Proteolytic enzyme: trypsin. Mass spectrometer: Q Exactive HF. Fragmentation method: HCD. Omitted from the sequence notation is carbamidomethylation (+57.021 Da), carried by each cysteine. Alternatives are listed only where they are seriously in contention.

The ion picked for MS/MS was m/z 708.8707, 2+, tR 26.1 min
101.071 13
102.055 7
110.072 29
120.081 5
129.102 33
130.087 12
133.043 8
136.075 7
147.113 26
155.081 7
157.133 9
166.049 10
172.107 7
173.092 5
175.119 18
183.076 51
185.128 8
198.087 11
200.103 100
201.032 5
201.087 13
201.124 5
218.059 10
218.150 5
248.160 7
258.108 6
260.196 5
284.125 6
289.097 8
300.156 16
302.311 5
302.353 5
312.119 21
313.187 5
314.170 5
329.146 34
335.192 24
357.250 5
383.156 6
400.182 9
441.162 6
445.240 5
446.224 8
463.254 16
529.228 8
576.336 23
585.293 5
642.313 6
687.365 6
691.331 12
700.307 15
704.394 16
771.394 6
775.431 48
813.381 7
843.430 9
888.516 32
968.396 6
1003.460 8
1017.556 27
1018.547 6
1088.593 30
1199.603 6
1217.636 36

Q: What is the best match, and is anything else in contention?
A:
#1 AQEAELAQLQSTK - confident

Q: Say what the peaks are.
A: 147.113 y1; 248.160 y2; 335.192 y3; 463.254 y4; 576.336 y5; 704.394 y6; 775.431 y7; 888.516 y8; 1017.556 y9; 1088.593 y10; 1217.636 y11; 200.103 b2; 329.146 b3; 400.182 b4; 529.228 b5; 642.313 b6; 129.102 y1-H2O; 130.087 y1-NH3; 445.240 y4-H2O; 446.224 y4-NH3; 687.365 y6-NH3; 183.076 b2-NH3; 312.119 b3-NH3; 383.156 b4-NH3; 172.107 a2; 157.133 int. LA-CO; 173.092 int. EA-CO; 185.128 int. LA; 201.087 int. EA; 258.108 int. QE; 313.187 int. LAQ; 314.170 int. AEL; 101.071 imm(Q); 102.055 imm(E)

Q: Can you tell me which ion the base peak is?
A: The ion at m/z 200.103 is b2, corresponding to the first 2 residues (AQ), charge 1+.